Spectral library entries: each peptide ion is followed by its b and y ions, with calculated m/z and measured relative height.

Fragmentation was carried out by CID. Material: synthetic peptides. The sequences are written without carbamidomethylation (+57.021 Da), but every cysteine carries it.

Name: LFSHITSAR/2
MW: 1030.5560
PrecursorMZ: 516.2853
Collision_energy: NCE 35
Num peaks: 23
175.119 7 y1+
217.622 2 y4++
243.129 2 b4++
246.156 3 y2+
261.160 11 b2+
274.164 2 y5++
299.671 2 b5++
333.188 11 y3+
342.693 36 y6++
348.192 6 b3+
386.209 100 y7++
393.711 3 b7++
434.236 68 y4+
459.743 45 y8++
485.251 36 b4+
547.320 55 y5+
598.335 29 b5+
684.379 21 y6+
699.382 7 b6+
771.411 60 y7+
786.414 6 b7+
857.452 6 b8+
918.479 2 y8+

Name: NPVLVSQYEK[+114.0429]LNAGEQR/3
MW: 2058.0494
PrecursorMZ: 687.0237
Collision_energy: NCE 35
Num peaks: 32
212.103 3 b2+
303.178 7 y2+
311.171 15 b3+
337.664 1 y6++
394.206 1 y7++
424.255 14 b4+
432.220 3 y3+
489.242 31 y4+
523.324 14 b5+
560.279 18 y5+
579.797 3 y9++
610.356 5 b6+
636.833 7 b10++
661.328 9 y10++
674.322 25 y6+
693.375 1 b11++
725.358 5 y11++
738.414 4 b7+
750.396 6 b12++
768.874 73 y12++
785.915 9 b13++
787.406 14 y7+
814.426 1 b14++
818.408 94 y13++
874.950 100 y14++
878.947 2 b15++
901.478 4 b8+
924.484 14 y15++
942.976 2 b16++
1029.544 3 y8+
1030.520 8 b9+
1158.586 1 y9+

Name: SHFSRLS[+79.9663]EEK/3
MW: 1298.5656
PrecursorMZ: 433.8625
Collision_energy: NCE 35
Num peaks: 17
147.113 8 y1+
225.098 73 b2+
276.155 39 y2+
308.154 7 b5++
343.144 2 y5++
364.696 4 b6++
372.167 50 b3+
405.198 34 y3+
421.194 6 y6++
512.716 22 b8++
538.245 100 y8++
572.196 3 y4+
577.237 16 b9++
606.774 1 y9++
615.300 1 b5+
685.280 1 y5+
728.384 2 b6+